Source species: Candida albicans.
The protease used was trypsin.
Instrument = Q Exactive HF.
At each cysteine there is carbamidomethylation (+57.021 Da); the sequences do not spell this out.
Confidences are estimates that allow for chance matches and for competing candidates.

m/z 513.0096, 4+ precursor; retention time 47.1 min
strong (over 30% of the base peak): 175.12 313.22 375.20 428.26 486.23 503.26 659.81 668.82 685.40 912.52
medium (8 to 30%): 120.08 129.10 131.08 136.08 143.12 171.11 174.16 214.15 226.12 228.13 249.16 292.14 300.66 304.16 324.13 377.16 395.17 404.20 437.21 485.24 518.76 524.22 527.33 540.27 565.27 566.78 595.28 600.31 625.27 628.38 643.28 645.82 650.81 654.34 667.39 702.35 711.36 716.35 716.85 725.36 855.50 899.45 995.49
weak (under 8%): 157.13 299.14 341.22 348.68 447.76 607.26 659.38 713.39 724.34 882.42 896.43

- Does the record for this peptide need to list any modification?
  No, nothing to report.

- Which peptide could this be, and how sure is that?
  1. EQHFTVSAIHADLPQAER - 0.99

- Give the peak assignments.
  F immonium at 120.08, y1 at 175.12, internal PQ at 226.12, y5-NH3++ at 292.14, y5++ at 300.66, y2 at 304.16, internal HAD at 324.13, y3 at 375.20, b3-H2O at 377.16, b3 at 395.17, internal IHAD at 437.21, y4-H2O at 485.24, y4-NH3 at 486.23, y4 at 503.26, y9++ at 518.76, b4-H2O at 524.22, b10-H2O++ at 566.78, y5 at 600.31, b5-H2O at 625.27, b5 at 643.28, y12-NH3++ at 645.82, y12++ at 654.34, b12-H2O++ at 659.81, b12++ at 668.82, y6 at 713.39, b13-H2O++ at 716.35, b13-H2O++ isotope at 716.85, b6-H2O at 724.34, b13++ at 725.36, y8 at 899.45, b9-H2O at 995.49

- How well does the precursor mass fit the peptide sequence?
  Error in ppm: +0.8 (calculated m/z 513.0092).

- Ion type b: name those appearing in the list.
  b3, b5, b12 and b13.

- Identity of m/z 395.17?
  m/z 395.17, ion b3, the first 3 residues (EQH), charge 1+.

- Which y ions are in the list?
  y1, y2, y3, y4, y5, y6, y8, y9 and y12.